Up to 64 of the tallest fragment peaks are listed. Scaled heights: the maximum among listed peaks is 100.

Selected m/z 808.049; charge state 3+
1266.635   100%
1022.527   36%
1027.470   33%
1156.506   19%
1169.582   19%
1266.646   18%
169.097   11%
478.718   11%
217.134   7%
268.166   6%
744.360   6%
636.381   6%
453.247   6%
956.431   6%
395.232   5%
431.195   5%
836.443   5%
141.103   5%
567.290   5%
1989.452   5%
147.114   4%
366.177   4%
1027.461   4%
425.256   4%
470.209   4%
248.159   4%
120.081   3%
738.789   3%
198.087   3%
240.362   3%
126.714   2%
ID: PAVGGAGGM[Oxidation]QNAEPFGEEALQFTK
Estimated confidence: 0.99
PTMs: oxidation on M9
Cleavages seen: 14 of 23
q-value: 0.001
Protein: Staphylococcal nuclease domain-containing protein 1 (LOC113498757, A0A7E5W287)
Position in protein: 549-572
Measured neutral mass: 2421.125 Da
Ion assignments:
- y1+, 147.114
- y2+, 248.159
- y3+, 395.232
- y5+, 636.381
- y7+, 836.443
- y9+, 1022.527
- y10+, 1169.582
- y11+, 1266.635
- b2+, 169.097
- b3+, 268.166
- b6+, 453.247
- b8+, 567.290
- b11+, 956.431
- b12+, 1027.461
- b13+, 1156.506
- a2+, 141.103
- int(EPFG), 431.195
- F immonium, 120.081

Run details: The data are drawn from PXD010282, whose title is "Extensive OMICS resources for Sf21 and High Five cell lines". Species listed for the study: Spodoptera frugiperda and Trichoplusia ni. Conditions of this sample: strain: High Five; material: cells; extract: tryptic peptides, high pH reversed-phase prefractionated; method: MaxQuant Andromeda peak list, HCD FTMS. Digestion: trypsin. Multiply charged fragments may be listed at their singly charged m/z, since the data were charge-deconvoluted.